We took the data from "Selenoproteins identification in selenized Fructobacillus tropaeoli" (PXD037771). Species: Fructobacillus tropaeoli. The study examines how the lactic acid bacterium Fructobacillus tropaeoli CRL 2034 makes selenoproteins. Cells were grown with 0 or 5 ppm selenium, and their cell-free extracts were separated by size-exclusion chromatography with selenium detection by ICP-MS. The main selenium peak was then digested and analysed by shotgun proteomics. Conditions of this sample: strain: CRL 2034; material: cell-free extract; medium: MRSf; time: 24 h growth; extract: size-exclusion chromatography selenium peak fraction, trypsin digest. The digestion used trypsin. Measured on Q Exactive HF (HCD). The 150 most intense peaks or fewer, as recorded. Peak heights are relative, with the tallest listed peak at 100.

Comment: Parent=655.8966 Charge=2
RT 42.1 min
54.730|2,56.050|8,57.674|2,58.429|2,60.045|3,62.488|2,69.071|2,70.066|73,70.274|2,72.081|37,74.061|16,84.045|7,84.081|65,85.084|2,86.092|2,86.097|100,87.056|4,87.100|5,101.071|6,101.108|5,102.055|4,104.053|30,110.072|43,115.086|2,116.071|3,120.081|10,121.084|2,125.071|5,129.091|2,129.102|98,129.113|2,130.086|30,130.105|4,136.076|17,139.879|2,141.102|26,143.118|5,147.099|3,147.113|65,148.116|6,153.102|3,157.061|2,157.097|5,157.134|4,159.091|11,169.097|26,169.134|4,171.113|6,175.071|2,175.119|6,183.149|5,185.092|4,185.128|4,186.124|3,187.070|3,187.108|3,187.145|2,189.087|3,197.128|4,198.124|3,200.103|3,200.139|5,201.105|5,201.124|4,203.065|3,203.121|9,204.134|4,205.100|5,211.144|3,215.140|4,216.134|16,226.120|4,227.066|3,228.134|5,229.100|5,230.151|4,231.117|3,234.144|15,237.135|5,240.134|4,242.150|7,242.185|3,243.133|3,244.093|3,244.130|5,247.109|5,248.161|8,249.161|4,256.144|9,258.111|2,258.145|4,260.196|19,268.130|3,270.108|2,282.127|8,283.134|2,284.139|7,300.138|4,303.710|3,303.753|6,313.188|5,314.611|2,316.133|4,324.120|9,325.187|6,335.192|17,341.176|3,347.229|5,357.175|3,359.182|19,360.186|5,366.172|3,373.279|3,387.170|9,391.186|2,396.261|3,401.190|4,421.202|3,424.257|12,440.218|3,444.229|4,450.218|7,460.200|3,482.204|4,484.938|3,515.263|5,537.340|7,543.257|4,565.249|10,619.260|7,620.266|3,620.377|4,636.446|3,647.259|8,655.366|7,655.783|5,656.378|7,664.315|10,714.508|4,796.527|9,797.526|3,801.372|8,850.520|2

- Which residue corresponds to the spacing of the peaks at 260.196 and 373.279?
  Peak-to-peak difference 113.083; matches leucine or isoleucine (L/I), residue mass 113.084.

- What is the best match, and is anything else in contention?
  APMSKPINVIIK
P(correct): 99%
Could also be: n/a

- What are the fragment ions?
  60.05 = immonium S, 70.07 = immonium P, 72.08 = immonium V, 84.08 = immonium K-NH3, 85.08 = immonium K-NH3 isotope, 86.10 = immonium L/I, 87.06 = immonium N, 87.10 = immonium L/I isotope, 101.11 = immonium K, 104.05 = immonium M, 129.10 = y1-H2O, 130.09 = y1-NH3, 130.11 = y1-H2O isotope, 141.10 = a2, 147.11 = y1, 148.12 = y1 isotope, 169.10 = b2, 242.19 = y2-H2O, 260.20 = y2, 282.13 = b3-H2O, 300.14 = b3, 313.19 = int. SKP, 316.13 = int. PMS, 325.19 = int. PIN, 373.28 = y3, 387.17 = b4, 424.26 = int. PINV, 444.23 = int. PMSK, 515.26 = b5, 537.34 = int. PINVI, 620.38 = y11^2, 796.53 = y7, 797.53 = y7 isotope

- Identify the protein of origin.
  Valine--tRNA ligase (valS, A0A3F3GZL7), residues 757 to 768.

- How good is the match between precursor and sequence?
  The mass error is -0.4 ppm, as the calculated m/z is 655.8969.

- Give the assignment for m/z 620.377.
  m/z 620.377 is y11^2: the last 11 residues (PMSKPINVIIK), charge 2+.

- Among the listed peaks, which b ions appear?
  b2, b3, b4 and b5.